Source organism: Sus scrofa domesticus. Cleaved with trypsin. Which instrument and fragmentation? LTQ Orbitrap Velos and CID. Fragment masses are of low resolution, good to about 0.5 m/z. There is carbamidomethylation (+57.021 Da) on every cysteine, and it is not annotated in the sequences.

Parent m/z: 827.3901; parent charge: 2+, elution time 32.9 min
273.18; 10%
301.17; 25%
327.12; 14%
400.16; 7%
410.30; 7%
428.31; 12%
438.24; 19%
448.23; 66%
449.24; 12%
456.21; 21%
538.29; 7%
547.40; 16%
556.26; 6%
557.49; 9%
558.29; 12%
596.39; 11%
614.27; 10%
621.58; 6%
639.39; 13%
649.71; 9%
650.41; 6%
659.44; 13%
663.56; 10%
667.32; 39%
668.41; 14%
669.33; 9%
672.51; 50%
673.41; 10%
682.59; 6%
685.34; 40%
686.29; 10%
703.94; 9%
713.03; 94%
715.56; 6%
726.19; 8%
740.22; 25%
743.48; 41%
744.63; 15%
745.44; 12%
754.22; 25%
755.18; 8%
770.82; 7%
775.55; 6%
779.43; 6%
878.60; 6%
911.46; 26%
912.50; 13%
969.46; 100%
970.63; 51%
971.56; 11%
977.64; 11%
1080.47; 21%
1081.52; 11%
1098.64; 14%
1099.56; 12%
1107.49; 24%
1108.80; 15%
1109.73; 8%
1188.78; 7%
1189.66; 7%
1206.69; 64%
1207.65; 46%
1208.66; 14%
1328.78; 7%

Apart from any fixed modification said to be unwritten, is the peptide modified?
No, none to report.

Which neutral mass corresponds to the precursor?
M = (m/z − 1.00728) × 2 = 1652.766 Da.

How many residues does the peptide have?
15 residues long.

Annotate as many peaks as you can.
{"y3": 448.23, "y4": 547.40, "y6": 743.48, "y8": 969.46, "y9": 1098.64, "y12(2+)": 713.03, "b4": 327.12, "b5": 428.31, "b6": 556.26, "b7": 685.34, "b9": 911.46, "b11": 1107.49, "b12": 1206.69, "b13(2+)": 672.51, "y9-H2O": 1080.47, "b5-H2O": 410.30, "b6-H2O": 538.29, "b7-H2O": 667.32, "b12-H2O": 1188.78, "b12-NH3": 1189.66, "a5": 400.16, "y3 M+1": 449.24, "b7-H2O M+1": 668.41, "b7 M+1": 686.29, "y6 M+1": 744.63, "b9 M+1": 912.50, "y8 M+1": 970.63, "y9-H2O M+1": 1081.52, "y9 M+1": 1099.56, "b12 M+1": 1207.65}

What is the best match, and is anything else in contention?
GGDPTKEPEPVVHYE
Reliability: 0.99